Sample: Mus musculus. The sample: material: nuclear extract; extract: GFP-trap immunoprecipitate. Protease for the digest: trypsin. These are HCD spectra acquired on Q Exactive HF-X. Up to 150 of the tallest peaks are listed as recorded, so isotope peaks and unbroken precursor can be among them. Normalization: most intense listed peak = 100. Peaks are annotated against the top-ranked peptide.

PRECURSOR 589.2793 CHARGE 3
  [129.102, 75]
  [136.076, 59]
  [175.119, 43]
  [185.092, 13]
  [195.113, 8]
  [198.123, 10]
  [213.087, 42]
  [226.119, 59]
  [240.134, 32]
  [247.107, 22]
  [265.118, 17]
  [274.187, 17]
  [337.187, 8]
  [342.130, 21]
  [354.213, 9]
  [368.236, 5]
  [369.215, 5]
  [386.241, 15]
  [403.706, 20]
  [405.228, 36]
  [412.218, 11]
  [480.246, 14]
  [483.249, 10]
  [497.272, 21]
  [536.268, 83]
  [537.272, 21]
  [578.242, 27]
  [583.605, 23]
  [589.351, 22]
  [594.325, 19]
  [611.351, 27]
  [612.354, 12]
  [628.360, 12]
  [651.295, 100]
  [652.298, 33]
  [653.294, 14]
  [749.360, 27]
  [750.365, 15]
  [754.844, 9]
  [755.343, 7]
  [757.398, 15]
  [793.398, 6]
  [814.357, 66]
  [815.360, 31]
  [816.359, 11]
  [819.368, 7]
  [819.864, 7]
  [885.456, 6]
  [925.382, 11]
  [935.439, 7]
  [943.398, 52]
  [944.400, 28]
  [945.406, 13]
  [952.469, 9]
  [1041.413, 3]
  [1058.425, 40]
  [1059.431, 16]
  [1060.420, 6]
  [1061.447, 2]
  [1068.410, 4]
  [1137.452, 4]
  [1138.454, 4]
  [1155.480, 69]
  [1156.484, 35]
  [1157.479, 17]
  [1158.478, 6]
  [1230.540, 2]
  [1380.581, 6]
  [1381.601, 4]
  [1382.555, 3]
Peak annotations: 175.119 is y1, 274.187 is y2, 405.228 is y3, 536.268 is y4, 651.295 is y5, 814.357 is y6, 943.398 is y7, 1058.425 is y8, 1155.480 is y9, 578.242 is y9++, 1380.581 is y11, 754.844 is y12++, 819.368 is y13++, 386.241 is b3, 611.351 is b5, 412.218 is b7++, 952.469 is b8, 925.382 is y7-H2O, 1138.454 is y9-NH3, 240.134 is b2-H2O, 369.215 is b3-NH3, 594.325 is b5-NH3, 403.706 is b7-NH3++, 935.439 is b8-NH3, 583.605 is parent-NH3+++, 185.092 is internal-PD-CO, 198.123 is internal-PQ-CO, 213.087 is internal-PD, 226.119 is internal-PQ, 342.130 is internal-PDE, 354.213 is internal-KPQ, 136.076 is imm Y, 537.272 is y4 iso1, 612.354 is b5 iso1, 652.298 is y5 iso1, 755.343 is y12++ iso1, 815.360 is y6 iso1, 816.359 is y6 iso2, 819.864 is y13++ iso1, 944.400 is y7 iso1, 945.406 is y7 iso2, 1059.431 is y8 iso1, 1156.484 is y9 iso1, 1157.479 is y9 iso2, 1158.478 is y9 iso3
Possible identities:
#1 KEKPQPDEYDMMVR (prob. 0.99)
Mods: none; Precursor error: -0.8 ppm; Cleavages seen: 12 of 13; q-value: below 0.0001; Observed mass: 1764.816 Da; Residues the ladder does not order: P4-Q5